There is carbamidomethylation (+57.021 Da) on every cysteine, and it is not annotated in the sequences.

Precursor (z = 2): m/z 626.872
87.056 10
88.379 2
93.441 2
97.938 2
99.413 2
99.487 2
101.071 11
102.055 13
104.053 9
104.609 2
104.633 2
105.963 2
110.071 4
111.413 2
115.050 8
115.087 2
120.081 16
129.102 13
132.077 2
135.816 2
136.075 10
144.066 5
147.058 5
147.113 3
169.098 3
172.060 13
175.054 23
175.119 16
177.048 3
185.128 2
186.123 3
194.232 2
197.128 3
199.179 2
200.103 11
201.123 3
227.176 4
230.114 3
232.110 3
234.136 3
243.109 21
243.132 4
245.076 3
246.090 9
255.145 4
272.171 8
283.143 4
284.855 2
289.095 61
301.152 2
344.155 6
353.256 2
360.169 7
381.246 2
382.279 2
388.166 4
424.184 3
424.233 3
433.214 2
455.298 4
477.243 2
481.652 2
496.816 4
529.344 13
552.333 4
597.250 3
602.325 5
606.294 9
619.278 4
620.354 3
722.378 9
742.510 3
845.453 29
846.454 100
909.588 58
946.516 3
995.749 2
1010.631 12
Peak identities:
m/z 175.12: y1 +R
m/z 529.34: y5
m/z 909.59: y9
m/z 455.30: y9^2
m/z 1010.63: y10 +T
m/z 115.05: b1 +(carb)-A
m/z 243.11: b2 +Q
m/z 344.16: b3 +T
m/z 496.82: y10-H2O^2
m/z 424.18: b4-NH3
m/z 87.06: a1
m/z 381.25: int(PALV)
m/z 101.07: imm(Q)
Proposed sequence: (carb)-AQTPALVGLALR, 30%
Measured neutral mass: 1251.729 Da

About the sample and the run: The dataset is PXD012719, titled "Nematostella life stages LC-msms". The material is from Nematostella vectensis. The peptides come from proteins digested with trypsin. What were the spectra measured on? Q Exactive. Fragment m/z values are singly charged equivalents where a charge could be assigned, and as recorded otherwise.